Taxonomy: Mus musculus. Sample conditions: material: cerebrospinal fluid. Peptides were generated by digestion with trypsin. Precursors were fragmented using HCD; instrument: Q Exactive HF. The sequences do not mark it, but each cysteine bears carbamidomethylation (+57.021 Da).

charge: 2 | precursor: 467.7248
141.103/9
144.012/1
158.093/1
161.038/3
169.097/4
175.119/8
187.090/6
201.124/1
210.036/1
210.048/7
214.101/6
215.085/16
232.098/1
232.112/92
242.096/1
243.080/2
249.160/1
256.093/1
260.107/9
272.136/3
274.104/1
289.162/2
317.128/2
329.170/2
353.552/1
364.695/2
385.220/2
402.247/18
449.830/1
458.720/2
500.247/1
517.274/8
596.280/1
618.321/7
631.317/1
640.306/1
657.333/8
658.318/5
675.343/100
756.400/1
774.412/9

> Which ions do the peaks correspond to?
175.119: y1 +R | 289.162: y2 +N | 402.247: y3 +L | 517.274: y4 +D | 618.321: y5 +T | 675.343: y6 +G | 774.412: y7 +V | 260.107: b2 +CV | 317.128: b3 +G | 158.093: y1-NH3 | 272.136: y2-NH3 | 385.220: y3-NH3 | 500.247: y4-NH3 | 657.333: y6-H2O | 658.318: y6-NH3 | 329.170: y6-H2O^2 | 756.400: y7-H2O | 242.096: b2-H2O | 232.112: a2 | 458.720: precursor-H2O^2 | 256.093: int. GTD-H2O | 274.104: int. GTD

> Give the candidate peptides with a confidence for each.
CVGTDLNR (99%)

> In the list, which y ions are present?
y1, y2, y3, y4, y5, y6 and y7.